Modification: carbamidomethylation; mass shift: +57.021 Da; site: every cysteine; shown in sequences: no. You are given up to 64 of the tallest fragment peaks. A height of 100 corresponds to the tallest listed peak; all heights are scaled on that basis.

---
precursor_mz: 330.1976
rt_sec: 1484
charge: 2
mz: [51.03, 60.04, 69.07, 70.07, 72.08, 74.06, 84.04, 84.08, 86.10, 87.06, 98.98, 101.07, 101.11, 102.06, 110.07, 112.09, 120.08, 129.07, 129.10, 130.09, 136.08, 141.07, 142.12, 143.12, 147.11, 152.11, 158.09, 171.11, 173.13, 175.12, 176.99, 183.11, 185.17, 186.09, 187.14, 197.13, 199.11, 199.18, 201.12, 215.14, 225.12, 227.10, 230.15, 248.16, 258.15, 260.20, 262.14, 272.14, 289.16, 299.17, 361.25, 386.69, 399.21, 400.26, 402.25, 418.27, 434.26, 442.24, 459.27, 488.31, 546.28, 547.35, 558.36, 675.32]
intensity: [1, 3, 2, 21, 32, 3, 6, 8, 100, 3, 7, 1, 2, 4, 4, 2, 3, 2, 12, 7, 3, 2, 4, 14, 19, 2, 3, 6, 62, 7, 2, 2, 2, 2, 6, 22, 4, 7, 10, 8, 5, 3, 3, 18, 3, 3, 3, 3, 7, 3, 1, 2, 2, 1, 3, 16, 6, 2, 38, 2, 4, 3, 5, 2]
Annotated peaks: 175.12 is y1 | 289.16 is y3 | 402.25 is y4 | 459.27 is y5 | 201.12 is b2 | 258.15 is b3 | 158.09 is y1-17 | 272.14 is y3-17 | 442.24 is y5-17 | 183.11 is b2-18 | 60.04 is a1 | 173.13 is a2 | 230.15 is a3 | 143.12 is int LG-28 | 171.11 is int LG | 86.10 is imm. L/I | 112.09 is imm. R-17
Candidate: SLGLGGR
How sure: 95%
Next best: nothing close
Modifications: none
Elemental formula: C27H50N10O9
Theoretical neutral mass: 658.3762 Da
Precursor error: +6.7 ppm
Matched intensity: 49%
From protein: Microtubule-associated protein 2 (Map2, P20357)
Protein positions: 687-693
Residues whose order the peaks leave open: S1-L2

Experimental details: The sample originates from Mus musculus. Protease used: trypsin. Mass spectrometer: Q Exactive. Fragmentation method: HCD.